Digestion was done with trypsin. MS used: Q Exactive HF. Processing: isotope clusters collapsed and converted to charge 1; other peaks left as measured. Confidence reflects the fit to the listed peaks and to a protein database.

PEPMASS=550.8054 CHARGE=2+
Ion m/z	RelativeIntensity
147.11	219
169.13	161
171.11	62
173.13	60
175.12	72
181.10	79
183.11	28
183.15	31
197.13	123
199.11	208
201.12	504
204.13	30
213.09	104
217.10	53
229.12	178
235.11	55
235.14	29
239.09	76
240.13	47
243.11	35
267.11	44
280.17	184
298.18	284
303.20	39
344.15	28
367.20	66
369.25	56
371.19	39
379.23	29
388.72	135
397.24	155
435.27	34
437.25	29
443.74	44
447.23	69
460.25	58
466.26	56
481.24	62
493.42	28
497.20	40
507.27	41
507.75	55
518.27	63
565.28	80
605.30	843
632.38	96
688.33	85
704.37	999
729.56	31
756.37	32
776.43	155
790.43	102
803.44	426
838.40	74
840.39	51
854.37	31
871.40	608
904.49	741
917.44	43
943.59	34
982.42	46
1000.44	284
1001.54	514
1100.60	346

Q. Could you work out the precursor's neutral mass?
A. Computed: 1099.596 Da. Method: (m/z − 1.00728) × 2.

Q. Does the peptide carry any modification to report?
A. No, none to report.

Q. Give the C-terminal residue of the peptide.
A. The residue is arginine (R).

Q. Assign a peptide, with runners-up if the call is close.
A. VPTVVSATNGR 0.99

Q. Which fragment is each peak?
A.
  175.12 y(1)
  447.23 y(4)
  518.27 y(5)
  605.30 y(6)
  704.37 y(7)
  803.44 y(8)
  904.49 y(9)
  1001.54 y(10)
  197.13 b(2)
  298.18 b(3)
  397.24 b(4)
  443.74 y(9)-H2O 2+
  280.17 b(3)-H2O
  379.23 b(4)-H2O
  169.13 a(2)
  369.25 a(4)
  1100.60 prec
  171.11 internal PT-CO
  173.13 internal TV-CO
  181.10 internal PT-H2O
  183.11 internal TV-H2O
  199.11 internal PT
  201.12 internal TV